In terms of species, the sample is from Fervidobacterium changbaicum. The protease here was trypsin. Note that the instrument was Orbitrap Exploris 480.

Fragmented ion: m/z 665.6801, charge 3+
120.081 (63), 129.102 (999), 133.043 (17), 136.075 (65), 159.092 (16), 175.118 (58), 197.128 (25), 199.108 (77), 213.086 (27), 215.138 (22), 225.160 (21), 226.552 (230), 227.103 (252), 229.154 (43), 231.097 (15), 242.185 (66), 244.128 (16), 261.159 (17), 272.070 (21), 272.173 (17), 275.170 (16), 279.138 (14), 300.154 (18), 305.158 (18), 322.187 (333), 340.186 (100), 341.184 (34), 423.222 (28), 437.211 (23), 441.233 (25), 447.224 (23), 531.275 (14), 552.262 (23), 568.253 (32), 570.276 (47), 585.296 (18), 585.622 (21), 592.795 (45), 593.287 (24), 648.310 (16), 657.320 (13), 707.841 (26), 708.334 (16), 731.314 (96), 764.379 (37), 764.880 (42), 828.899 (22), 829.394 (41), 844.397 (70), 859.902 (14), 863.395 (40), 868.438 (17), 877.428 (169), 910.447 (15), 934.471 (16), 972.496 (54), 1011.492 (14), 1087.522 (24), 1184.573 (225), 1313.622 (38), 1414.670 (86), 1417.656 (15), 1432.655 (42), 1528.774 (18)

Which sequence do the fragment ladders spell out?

The precursor sits at m/z 665.6801 with charge 3+, so the neutral mass is 1994.018 Da.

y ions: C-terminus first, starting mass water plus a proton (19.018):
y1 175.118: +156.100 = R
y2 322.187: +147.069 = F
y3 437.211: +115.024 = D
y4 568.253: +131.042 = M
y5 731.314: +163.061 = Y
y6 844.397: +113.083 = L/I
y7 972.496: +128.099 = K
y8 1087.522: +115.026 = D
y9 1184.573: +97.051 = P
y10 1313.622: +129.049 = E
y11 1414.670: +101.048 = T
From the last y ion to the intact peptide (MH+): 580.36 = an unread stretch

Partial sequence: <gap 580.36>TEPDKLYMDFR. Read L as L or I.

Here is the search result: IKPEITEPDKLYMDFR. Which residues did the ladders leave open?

580.36 = IKPEI (calculated 580.358)
Total: 1994.018 Da calculated, 1994.018 Da from the precursor.

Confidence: very high
Interpreted peaks:
imm(F)	120.08
imm(Y)	136.08
y1	175.12
b2-NH3	225.16
b2	242.19
y2-NH3	305.16
y2	322.19
int PEI	340.19
int PDK	341.18
y3	437.21
int PEIT	441.23
y4	568.25
int PEITE	570.28
y9++	592.80
y10-H2O++	648.31
y10++	657.32
y11++	707.84
y5	731.31
y12++	764.38
y12++ isotope	764.88
y13++	828.90
y13++ isotope	829.39
y6	844.40
y14++	877.43
y7	972.50
y8	1087.52
y9	1184.57
y10	1313.62
y11	1414.67